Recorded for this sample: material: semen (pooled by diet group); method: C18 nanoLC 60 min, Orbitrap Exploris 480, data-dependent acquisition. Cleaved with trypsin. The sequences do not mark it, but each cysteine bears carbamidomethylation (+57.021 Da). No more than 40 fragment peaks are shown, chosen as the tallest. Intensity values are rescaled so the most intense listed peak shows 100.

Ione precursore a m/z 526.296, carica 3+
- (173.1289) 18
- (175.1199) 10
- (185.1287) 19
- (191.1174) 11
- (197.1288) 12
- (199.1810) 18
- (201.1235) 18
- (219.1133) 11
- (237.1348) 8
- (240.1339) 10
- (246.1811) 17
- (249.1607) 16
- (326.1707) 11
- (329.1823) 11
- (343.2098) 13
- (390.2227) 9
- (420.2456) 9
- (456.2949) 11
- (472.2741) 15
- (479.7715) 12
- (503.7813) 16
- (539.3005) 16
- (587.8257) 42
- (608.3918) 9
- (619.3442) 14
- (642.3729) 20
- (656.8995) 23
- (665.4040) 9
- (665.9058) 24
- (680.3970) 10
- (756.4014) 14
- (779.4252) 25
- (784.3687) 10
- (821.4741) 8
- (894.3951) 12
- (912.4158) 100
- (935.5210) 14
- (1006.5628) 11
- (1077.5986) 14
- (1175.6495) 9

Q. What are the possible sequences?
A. LAFAPAAGVHWLAPR
Assignment confidence: 0.99
Alternatives: -

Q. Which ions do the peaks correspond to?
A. 587.8257 [y11²⁺]; 779.4252 [y6]; 642.3729 [b7]; 185.1287 [b2]; 503.7813 [y9²⁺]; 539.3005 [y10²⁺]; 935.5210 [b10]; 1077.5986 [y10]; 343.2098 [y3]; 1006.5628 [y9]; 456.2949 [y4]; 175.1199 [y1]; 240.1339 [APA internal]; 390.2227 [y6²⁺]

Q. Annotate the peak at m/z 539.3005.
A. You are looking at y10²⁺ at m/z 539.3005, which corresponds to the last 10 residues (AAGVHWLAPR), charge 2+.

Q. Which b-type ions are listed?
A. b2, b7 and b10.